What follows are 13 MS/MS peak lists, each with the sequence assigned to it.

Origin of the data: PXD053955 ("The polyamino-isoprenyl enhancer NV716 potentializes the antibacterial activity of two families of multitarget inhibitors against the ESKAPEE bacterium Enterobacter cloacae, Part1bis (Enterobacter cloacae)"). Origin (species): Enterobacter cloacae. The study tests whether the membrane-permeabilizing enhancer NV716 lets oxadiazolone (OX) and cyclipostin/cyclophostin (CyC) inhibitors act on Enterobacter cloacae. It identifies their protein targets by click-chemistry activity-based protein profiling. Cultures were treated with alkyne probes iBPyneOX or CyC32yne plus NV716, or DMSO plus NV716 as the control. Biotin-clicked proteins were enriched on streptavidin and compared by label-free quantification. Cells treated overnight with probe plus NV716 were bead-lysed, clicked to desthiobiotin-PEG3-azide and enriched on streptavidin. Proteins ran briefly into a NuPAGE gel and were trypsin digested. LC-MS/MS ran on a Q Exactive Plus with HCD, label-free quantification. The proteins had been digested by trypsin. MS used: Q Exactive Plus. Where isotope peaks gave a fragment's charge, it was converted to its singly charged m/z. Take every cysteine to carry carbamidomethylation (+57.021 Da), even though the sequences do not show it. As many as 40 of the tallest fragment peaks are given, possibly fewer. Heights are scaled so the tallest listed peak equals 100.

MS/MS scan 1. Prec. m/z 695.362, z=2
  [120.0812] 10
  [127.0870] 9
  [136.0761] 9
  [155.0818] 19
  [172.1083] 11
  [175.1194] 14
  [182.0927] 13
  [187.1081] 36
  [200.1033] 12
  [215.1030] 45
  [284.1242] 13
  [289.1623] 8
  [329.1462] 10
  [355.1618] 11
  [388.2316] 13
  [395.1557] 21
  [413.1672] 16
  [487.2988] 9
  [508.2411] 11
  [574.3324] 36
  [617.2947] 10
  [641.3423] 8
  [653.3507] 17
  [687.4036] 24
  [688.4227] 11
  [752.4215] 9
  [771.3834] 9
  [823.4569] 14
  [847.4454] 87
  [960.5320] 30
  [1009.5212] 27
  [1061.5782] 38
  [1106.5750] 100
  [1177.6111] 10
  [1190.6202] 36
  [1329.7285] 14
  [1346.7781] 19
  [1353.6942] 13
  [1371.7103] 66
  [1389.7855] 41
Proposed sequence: QAETLCLSVVNR
Conf.: 0.99
Close rivals: nothing close
Formula: C57H100N18O20S
Measured neutral mass: 1388.709 Da
Residues the ladder does not order: Q1-A2, C6-L7
Matched peaks: 172.1083: a2 | 175.1194: y1 | 182.0927: b2-H2O | 200.1033: b2 | 289.1623: y2 | 329.1462: b3 | 388.2316: y3 | 413.1672: b4-NH3 | 487.2988: y4 | 574.3324: y5 | 847.4454: y7 | 960.5320: y8 | 1061.5782: y9 | 1190.6202: y10

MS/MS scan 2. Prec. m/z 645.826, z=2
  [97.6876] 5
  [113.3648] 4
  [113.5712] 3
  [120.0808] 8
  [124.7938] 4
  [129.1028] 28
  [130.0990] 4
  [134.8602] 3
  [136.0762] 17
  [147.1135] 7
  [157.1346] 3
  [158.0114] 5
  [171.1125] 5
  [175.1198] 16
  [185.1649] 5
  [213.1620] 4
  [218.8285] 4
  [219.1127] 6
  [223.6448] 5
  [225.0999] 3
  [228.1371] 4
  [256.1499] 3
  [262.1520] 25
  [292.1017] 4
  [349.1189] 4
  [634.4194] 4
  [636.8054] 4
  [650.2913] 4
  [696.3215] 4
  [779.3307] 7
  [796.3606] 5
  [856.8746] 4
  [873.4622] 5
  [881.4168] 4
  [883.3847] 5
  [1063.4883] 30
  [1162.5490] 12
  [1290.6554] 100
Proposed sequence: KVGNLECLDSR
Conf.: 0.99
Close rivals: nothing close
Formula: C52H91N17O19S
Measured neutral mass: 1289.637 Da
Residues the ladder does not order: G3-L5, C7-D9
Matched peaks: 175.1198: y1 | 262.1520: y2 | 650.2913: y5 | 779.3307: y6 | 1063.4883: y9 | 1162.5490: y10 | 1290.6554: precursor

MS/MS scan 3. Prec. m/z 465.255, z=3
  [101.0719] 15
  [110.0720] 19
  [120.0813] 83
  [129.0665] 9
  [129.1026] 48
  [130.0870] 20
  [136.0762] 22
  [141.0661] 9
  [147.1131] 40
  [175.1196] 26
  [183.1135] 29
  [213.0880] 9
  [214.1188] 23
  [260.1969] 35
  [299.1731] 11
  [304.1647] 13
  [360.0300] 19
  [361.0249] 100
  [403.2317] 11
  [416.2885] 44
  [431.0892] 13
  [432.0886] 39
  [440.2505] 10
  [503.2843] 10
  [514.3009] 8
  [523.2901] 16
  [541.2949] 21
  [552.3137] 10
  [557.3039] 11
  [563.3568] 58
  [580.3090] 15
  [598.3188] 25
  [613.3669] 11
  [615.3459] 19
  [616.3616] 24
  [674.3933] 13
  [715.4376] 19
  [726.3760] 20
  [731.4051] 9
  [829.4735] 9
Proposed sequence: VMISGTNQFGVIK
Conf.: 0.90
Close rivals: nothing close
Formula: C62H104N16O18S
Measured neutral mass: 1392.743 Da
Residues the ladder does not order: V1-T6, N7-Q8, G10-V11
Matched peaks: 101.0719: Q immonium | 120.0813: F immonium | 129.1026: y1-H2O | 130.0870: y1-NH3 | 147.1131: y1 | 260.1969: y2 | 304.1647: int. FGV | 403.2317: y7^2+ | 416.2885: y4 | 563.3568: y5 | 674.3933: y6-NH3

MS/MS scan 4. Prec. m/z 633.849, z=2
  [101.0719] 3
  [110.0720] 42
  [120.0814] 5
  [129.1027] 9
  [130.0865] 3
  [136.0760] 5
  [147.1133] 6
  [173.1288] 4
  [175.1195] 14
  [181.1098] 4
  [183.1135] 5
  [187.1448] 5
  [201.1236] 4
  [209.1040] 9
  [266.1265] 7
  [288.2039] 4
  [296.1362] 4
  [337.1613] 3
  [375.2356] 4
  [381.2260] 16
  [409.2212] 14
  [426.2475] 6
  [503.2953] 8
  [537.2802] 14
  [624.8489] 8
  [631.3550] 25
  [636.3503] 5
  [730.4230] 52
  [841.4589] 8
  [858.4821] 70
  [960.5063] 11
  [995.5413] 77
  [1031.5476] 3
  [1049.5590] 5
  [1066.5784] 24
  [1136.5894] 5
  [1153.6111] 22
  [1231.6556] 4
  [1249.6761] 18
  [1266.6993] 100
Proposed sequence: LSAHQVQQSLR
Conf.: 0.99
Close rivals: nothing close
Formula: C53H91N19O17
Measured neutral mass: 1265.683 Da
Residues the ladder does not order: none
Matched peaks: 101.0719: Q immonium | 110.0720: H immonium | 173.1288: a2 | 175.1195: y1 | 181.1098: int. AH-CO | 183.1135: b2-H2O | 201.1236: b2 | 209.1040: int. AH | 266.1265: int. HQ | 288.2039: y2 | 296.1362: int. SAH | 337.1613: int. AHQ | 375.2356: y3 | 381.2260: a4 | 409.2212: b4 | 503.2953: y4 | 537.2802: b5 | 624.8489: precursor-H2O^2+ | 631.3550: y5 | 636.3503: b6 | 730.4230: y6 | 841.4589: y7-NH3 | 858.4821: y7 | 995.5413: y8 | 1049.5590: y9-NH3 | 1066.5784: y9 | 1136.5894: y10-NH3 | 1153.6111: y10 | 1266.6993: precursor

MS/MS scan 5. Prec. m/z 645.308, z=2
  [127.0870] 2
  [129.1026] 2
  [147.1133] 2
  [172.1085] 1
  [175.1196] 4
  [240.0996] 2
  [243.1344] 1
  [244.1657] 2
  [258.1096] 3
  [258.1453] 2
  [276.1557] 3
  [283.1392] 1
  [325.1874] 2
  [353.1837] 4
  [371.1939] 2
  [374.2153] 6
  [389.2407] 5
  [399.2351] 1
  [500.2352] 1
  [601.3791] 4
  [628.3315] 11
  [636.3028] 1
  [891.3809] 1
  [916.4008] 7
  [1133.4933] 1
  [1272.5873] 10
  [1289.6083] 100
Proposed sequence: RLEGEESDAQR
Conf.: 0.90
Close rivals: nothing close
Formula: C50H84N18O22
Measured neutral mass: 1288.601 Da
Residues the ladder does not order: R1-E3, G4-D8, A9-Q10
Matched peaks: 175.1196: y1 | 374.2153: y3 | 399.2351: b3 | 636.3028: precursor-H2O^2+ | 891.3809: y8 | 916.4008: b8 | 1289.6083: precursor

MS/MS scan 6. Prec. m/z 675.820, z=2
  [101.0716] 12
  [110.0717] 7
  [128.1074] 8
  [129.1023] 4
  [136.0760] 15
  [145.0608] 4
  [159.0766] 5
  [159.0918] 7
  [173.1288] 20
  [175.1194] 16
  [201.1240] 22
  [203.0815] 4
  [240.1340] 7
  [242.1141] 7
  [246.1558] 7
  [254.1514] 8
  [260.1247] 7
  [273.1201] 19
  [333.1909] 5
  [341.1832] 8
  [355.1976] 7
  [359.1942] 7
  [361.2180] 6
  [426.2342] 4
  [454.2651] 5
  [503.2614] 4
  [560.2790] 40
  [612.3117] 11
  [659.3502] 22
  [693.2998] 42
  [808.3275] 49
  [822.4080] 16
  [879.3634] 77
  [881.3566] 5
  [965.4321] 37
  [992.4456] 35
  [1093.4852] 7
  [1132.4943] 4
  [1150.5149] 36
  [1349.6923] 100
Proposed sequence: VTGTLADGCDVSR
Conf.: 0.90
Close rivals: nothing close
Formula: C53H91N17O22S
Measured neutral mass: 1349.625 Da
Residues the ladder does not order: V1-T2, G8-D10, V11-S12
Matched peaks: 159.0766: int. TG | 173.1288: a2 | 175.1194: y1 | 201.1240: b2 | 240.1340: b3-H2O | 242.1141: int. TGT-H2O | 260.1247: int. TGT | 341.1832: b4-H2O | 359.1942: b4 | 361.2180: y3 | 454.2651: b5-H2O | 693.2998: y6 | 808.3275: y7 | 879.3634: y8 | 992.4456: y9 | 1093.4852: y10 | 1132.4943: y11-H2O | 1150.5149: y11

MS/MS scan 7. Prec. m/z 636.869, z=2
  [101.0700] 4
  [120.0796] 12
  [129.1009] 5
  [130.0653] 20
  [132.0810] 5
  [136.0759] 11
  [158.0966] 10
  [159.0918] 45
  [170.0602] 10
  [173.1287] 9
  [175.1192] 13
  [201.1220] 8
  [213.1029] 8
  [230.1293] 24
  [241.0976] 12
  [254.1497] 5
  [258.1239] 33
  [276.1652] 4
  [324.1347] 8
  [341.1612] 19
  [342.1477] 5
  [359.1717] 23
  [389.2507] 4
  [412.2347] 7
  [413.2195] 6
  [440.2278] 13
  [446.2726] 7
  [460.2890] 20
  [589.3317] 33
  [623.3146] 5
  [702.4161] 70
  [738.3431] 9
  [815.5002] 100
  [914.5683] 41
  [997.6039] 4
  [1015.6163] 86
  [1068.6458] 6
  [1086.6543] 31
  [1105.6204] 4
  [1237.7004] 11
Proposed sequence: WATVILEALTR
Conf.: 0.99
Close rivals: nothing close
Formula: C59H97N15O16
Measured neutral mass: 1271.723 Da
Residues the ladder does not order: none
Matched peaks: 159.0918: W immonium | 173.1287: int. TV-CO | 175.1192: y1 | 201.1220: int. TV | 230.1293: a2 | 258.1239: b2 | 276.1652: y2 | 341.1612: b3-H2O | 359.1717: b3 | 389.2507: y3 | 440.2278: b4-H2O | 460.2890: y4 | 589.3317: y5 | 702.4161: y6 | 815.5002: y7 | 914.5683: y8 | 997.6039: y9-H2O | 1015.6163: y9 | 1068.6458: y10-H2O | 1086.6543: y10

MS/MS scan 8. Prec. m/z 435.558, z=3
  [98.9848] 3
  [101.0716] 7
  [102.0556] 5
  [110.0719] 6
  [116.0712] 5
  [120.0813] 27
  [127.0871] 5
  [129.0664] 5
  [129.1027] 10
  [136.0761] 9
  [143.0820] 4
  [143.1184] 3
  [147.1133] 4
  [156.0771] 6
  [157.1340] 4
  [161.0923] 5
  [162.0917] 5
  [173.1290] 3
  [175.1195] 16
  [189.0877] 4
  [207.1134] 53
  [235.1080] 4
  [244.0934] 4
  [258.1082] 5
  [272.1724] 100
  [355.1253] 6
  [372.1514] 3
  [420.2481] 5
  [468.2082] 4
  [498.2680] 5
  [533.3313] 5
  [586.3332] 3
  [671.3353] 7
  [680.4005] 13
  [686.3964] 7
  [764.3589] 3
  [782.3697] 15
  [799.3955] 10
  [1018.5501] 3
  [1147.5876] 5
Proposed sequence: SFQDQLAKDPR
Conf.: 0.90
Close rivals: nothing close
Formula: C56H89N17O19
Measured neutral mass: 1303.652 Da
Residues the ladder does not order: S1-F2, Q3-L6, A7-D9
Matched peaks: 101.0716: Q immonium | 120.0813: F immonium | 175.1195: y1 | 207.1134: a2 | 235.1080: b2 | 244.0934: int. QD | 272.1724: y2 | 372.1514: int. QDQ | 498.2680: y4-NH3 | 586.3332: y5

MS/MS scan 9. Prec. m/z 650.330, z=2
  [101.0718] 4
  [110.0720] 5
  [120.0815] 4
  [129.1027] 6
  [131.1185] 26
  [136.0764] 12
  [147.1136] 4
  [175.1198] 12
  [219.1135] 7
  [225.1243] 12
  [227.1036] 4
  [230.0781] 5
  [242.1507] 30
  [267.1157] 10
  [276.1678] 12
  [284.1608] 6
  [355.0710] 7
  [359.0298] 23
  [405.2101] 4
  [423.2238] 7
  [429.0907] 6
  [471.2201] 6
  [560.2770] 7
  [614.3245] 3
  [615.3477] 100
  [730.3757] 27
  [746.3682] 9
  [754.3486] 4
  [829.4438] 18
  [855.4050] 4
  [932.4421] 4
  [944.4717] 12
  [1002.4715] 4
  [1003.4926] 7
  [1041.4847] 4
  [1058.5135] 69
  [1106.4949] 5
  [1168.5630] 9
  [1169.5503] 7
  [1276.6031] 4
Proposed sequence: LQNDVDPIETR
Conf.: 0.99
Close rivals: nothing close
Formula: C54H90N16O21
Measured neutral mass: 1298.645 Da
Residues the ladder does not order: L1-Q2, P7-I8
Matched peaks: 101.0718: Q immonium | 175.1198: y1 | 225.1243: b2-NH3 | 230.0781: int. ND | 242.1507: b2 | 276.1678: y2 | 405.2101: y3 | 471.2201: b4 | 615.3477: y5 | 730.3757: y6 | 829.4438: y7 | 944.4717: y8 | 1041.4847: y9-NH3 | 1058.5135: y9 | 1168.5630: y10-H2O | 1169.5503: y10-NH3

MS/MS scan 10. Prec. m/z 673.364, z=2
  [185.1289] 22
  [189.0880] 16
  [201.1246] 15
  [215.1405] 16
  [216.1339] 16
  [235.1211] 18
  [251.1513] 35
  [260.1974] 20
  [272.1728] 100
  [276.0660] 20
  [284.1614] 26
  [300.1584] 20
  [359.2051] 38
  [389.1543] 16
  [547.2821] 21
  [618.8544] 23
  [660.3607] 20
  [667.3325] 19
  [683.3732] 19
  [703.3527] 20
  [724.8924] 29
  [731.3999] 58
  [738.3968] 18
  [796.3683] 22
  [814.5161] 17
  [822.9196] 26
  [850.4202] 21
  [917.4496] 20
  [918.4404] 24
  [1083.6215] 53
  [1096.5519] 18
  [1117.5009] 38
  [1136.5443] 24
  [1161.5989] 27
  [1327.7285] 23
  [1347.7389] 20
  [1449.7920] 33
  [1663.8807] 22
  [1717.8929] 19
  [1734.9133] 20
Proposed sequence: LATDTIALGDVEK
Conf.: 0.90
Close rivals: nothing close
Formula: C58H100N14O22
Measured neutral mass: 1344.713 Da
Residues the ladder does not order: L1-A2, T3-I6, G9-K13
Matched peaks: 185.1289: b2 | 547.2821: y5 | 660.3607: y6 | 731.3999: y7 | 1161.5989: y11

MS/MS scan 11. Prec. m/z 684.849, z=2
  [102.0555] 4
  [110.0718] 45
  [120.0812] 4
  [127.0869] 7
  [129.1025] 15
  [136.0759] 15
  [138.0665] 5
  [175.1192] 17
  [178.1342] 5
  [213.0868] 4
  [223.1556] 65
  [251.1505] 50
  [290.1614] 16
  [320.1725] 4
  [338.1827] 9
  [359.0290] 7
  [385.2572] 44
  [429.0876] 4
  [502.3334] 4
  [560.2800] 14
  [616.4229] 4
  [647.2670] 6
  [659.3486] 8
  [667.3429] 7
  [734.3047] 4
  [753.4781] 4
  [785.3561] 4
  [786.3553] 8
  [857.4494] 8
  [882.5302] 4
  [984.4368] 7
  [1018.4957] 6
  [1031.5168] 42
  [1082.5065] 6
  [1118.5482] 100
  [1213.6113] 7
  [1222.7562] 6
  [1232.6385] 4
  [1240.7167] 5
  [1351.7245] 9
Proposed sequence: HISPAFSEDPLR
Conf.: 0.90
Close rivals: nothing close
Formula: C61H93N17O19
Measured neutral mass: 1367.683 Da
Residues the ladder does not order: H1-I2, P4-D9, P10-L11
Matched peaks: 102.0555: E immonium | 110.0718: H immonium | 120.0812: F immonium | 175.1192: y1 | 213.0868: int. DP | 223.1556: a2 | 251.1505: b2 | 320.1725: b3-H2O | 338.1827: b3 | 385.2572: y3 | 647.2670: int. PAFSED | 984.4368: b9 | 1031.5168: y9 | 1118.5482: y10

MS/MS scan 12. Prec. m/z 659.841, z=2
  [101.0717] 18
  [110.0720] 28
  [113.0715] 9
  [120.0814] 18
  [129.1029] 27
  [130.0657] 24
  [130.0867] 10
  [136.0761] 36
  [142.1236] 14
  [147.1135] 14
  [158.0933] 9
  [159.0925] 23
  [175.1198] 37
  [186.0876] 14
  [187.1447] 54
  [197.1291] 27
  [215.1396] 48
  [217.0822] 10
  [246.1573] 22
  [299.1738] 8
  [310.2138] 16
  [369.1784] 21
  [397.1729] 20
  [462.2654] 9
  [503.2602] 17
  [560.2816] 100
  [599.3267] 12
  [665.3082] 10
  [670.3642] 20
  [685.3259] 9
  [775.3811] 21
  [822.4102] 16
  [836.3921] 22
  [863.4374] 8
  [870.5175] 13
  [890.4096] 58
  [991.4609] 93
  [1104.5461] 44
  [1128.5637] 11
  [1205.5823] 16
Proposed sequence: ITLTDDVEEGVK
Conf.: 0.99
Close rivals: nothing close
Formula: C56H95N13O23
Measured neutral mass: 1317.667 Da
Residues the ladder does not order: D6-V11
Matched peaks: 129.1029: y1-H2O | 130.0867: y1-NH3 | 147.1135: y1 | 187.1447: a2 | 197.1291: b2-H2O | 215.1396: b2 | 217.0822: int. TD | 310.2138: b3-H2O | 775.3811: y7 | 890.4096: y8 | 991.4609: y9 | 1104.5461: y10 | 1205.5823: y11

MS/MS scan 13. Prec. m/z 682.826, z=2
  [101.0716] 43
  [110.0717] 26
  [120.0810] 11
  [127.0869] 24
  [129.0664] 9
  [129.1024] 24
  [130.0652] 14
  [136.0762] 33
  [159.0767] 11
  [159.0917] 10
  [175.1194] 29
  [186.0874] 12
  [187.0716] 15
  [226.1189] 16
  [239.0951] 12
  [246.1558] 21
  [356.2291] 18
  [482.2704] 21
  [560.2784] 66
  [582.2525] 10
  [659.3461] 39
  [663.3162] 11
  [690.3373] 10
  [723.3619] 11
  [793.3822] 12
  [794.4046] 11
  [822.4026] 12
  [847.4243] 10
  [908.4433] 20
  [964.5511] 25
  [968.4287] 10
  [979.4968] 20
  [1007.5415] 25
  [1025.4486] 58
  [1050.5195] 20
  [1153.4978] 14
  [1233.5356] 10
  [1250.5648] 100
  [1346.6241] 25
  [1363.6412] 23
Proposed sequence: DAQAANAFVASGDK
Conf.: 0.90
Close rivals: nothing close
Formula: C57H89N17O22
Measured neutral mass: 1363.637 Da
Residues the ladder does not order: D1-A2, F8-K14
Matched peaks: 101.0716: Q immonium | 120.0810: F immonium | 129.1024: y1-H2O | 159.0767: a2 | 187.0716: b2 | 723.3619: y7 | 794.4046: y8 | 908.4433: y9 | 979.4968: y10 | 1050.5195: y11